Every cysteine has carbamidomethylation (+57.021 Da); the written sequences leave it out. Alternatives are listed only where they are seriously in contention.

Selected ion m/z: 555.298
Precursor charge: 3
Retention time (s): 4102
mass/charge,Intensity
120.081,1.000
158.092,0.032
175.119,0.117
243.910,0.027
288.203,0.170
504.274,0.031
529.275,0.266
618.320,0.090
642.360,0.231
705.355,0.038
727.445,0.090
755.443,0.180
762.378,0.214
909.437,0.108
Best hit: GTRVDLLFGSNSELR
Reliability: confident, 99%
Next best: none
Modifications: none
Formula: C71H118N22O24
Calculated monoisotopic mass: 1662.8689 Da
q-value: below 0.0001
Residues the ladder does not order: G1-R3, V4-D5, S12-E13
Matched peaks: 120.081 is imm(F) | 158.092 is b3++ | 175.119 is y1 | 288.203 is y2 | 504.274 is y4 | 529.275 is b5 | 618.320 is y5 | 642.360 is b6 | 705.355 is y6 | 727.445 is a7 | 755.443 is b7 | 762.378 is y7 | 909.437 is y8

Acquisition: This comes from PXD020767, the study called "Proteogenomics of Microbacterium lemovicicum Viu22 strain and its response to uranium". Sample organism: Microbacterium sp. LEw-1055. Sample details: strain: Viu22. The proteins had been digested by trypsin. Note that the instrument was Q Exactive HF.